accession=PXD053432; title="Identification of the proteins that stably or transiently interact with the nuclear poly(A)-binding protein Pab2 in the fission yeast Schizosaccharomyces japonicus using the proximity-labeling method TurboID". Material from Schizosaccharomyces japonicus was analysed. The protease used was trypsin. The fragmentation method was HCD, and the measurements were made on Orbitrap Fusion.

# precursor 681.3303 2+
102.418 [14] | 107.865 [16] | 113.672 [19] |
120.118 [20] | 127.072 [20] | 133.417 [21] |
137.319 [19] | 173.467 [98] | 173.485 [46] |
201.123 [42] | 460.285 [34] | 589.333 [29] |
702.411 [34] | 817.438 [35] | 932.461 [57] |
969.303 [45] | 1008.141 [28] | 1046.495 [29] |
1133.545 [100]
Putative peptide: VESNDDLETAIR (0.99)
Modifications: none
Formula: C55H92N16O24
Mass error: -0.7 ppm
Taxon: Schizosaccharomyces japonicus
Residues the ladder does not order: V1-E2, T9-R12
Identified fragments: 460.29 y4, 589.33 y5, 702.41 y6, 817.44 y7, 932.46 y8, 1046.50 y9, 1133.55 y10, 201.12 a2